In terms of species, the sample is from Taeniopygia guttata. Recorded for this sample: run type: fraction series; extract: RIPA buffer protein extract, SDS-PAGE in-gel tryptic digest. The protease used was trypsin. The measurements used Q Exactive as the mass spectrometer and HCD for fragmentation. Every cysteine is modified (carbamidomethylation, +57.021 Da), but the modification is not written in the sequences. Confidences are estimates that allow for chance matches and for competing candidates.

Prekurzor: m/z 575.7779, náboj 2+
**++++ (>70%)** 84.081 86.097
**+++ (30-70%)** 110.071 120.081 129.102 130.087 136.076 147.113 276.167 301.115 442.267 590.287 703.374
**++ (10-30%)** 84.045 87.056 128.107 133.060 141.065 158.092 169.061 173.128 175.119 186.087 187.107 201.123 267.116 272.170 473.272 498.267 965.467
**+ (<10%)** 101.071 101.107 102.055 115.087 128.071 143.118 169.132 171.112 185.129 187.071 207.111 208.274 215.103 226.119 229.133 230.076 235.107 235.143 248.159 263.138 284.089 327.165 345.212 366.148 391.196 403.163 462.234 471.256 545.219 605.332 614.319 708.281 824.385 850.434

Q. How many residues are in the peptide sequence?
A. The peptide has 10 residues.

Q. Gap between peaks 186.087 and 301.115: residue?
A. The separation is 115.028, consistent with aspartate (D) at residue mass 115.027.

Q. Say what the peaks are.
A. 175.12 (y1 +R) | 276.17 (y2 +T) | 391.20 (y3 +D) | 462.23 (y4 +A) | 590.29 (y5 +Q) | 703.37 (y6 +I) | 850.43 (y7 +F) | 965.47 (y8 +D) | 186.09 (b2 +AN) | 301.12 (b3 +D) | 169.06 (b2-NH3) | 284.09 (b3-NH3) | 158.09 (a2) | 84.05 (Imm-Q-NH3) | 86.10 (Imm-L/I) | 87.06 (Imm-N) | 101.07 (Imm-Q) | 120.08 (Imm-F)

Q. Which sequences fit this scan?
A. ANDFIQADTR
Estimated confidence: 0.99

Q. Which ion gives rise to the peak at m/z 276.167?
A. The signal at m/z 276.167 is annotated y2: the last 2 residues (TR), charge 1+.

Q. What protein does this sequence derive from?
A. Matrix Gla protein (MGP, A0A674GNS9), residues 41 to 50.